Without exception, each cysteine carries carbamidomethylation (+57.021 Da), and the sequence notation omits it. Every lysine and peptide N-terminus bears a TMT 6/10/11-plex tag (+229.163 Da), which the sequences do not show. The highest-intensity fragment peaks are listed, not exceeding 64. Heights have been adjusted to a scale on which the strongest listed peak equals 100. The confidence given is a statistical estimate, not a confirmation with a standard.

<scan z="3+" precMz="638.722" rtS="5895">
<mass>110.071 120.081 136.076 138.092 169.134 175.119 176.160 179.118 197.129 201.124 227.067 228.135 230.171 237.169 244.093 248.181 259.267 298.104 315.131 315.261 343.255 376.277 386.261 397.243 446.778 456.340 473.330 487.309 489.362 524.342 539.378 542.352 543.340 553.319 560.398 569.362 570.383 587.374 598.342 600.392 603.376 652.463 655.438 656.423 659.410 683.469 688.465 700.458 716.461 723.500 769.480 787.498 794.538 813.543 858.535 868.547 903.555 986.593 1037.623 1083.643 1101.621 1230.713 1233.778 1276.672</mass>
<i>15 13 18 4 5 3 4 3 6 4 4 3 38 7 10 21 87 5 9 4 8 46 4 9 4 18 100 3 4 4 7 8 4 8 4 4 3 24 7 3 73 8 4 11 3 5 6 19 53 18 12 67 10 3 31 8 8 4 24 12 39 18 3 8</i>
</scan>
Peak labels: int LN (228.135), cleaved tag (230.171), y2²⁺ (237.169), int QN(deam) (244.093), int AQN(deam) (315.131), a1 (315.261), b1 (343.255), y1 (376.277), b2 (456.340), y2 (473.330), b3-CH4SO (539.378), y3-H2O (569.362), y3 (587.374), b3 (603.376), b4-CH4SO (652.463), a4 (688.465), y4 (700.458), b4 (716.461), b5-CH4SO (723.500), b5 (787.498), b6-CH4SO (794.538), y5 (813.543), b6 (858.535), b7 (986.593), b8-CH4SO (1037.623), b8 (1101.621)
Proposed sequence: ILM(ox)LAAQN(deam)ILNPK
Chance of being right: 99%
Mods: oxidation on M3 and deamidation on N8; Chemical formula: C81[13C]8H154N18[15N]2O23S; Matched intensity: 64%; Bonds covered: 12 of 12; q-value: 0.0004; Protein: DNA-directed RNA polymerase subunit beta' (rpoC, P37871); Location: 471-483; Species: Bacillus subtilis; Neutral mass: 1913.144 Da

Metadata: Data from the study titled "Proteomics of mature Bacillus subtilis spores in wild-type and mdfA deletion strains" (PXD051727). The sample is from Bacillus subtilis PY79. Experimental condition: strain: PY79; material: mature spores; extract: high pH reversed-phase peptide fraction; fraction: 7. Digested with trypsin. MS instrument: Orbitrap Fusion.